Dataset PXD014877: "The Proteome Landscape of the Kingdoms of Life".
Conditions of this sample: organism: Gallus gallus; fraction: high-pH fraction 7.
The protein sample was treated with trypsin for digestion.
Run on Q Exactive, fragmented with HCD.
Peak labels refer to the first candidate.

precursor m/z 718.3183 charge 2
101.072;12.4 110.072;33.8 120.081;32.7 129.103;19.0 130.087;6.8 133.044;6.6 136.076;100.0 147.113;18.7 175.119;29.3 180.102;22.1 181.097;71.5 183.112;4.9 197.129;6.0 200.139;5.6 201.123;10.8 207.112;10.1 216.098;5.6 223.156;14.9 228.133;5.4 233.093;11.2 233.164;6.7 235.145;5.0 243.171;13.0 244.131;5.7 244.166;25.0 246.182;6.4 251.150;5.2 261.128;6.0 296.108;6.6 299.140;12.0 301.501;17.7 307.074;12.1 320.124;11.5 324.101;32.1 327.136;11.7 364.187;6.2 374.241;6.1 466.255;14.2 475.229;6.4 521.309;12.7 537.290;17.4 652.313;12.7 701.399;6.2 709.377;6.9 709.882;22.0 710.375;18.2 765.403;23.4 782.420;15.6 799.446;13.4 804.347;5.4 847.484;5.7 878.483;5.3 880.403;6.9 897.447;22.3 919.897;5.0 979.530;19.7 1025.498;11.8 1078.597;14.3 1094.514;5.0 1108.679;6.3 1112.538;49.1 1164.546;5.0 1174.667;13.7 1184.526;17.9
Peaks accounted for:
immonium Q: 101.072
immonium F: 120.081
y(1)-H2O: 129.103
y(1)-NH3: 130.087
immonium C(cam): 133.044
immonium Y: 136.076
y(1): 147.113
y(2): 246.182
a(2): 296.108
b(2): 324.101
y(3): 374.241
y(4): 521.309
y(6): 782.420
y(7): 897.447
y(8): 1025.498
y(9): 1112.538
Best candidate: YC[Carbamidomethyl]SQDAW[Trp->Kynurenin]FQVK
Chance of being right: 90%
Modifications: carbamidomethylation on C2 and oxidation to kynurenine on W7; Chemical formula: C64H90N16O20S; Error: -1.2 ppm; Share of listed intensity explained: 37%; Cleavages seen: 8 of 10; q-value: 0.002; Protein: Delta(3,5)-Delta(2,4)-dienoyl-CoA isomerase, mitochondrial (ECH1, A0A8V0Y2T0); Measured neutral mass: 1434.622 Da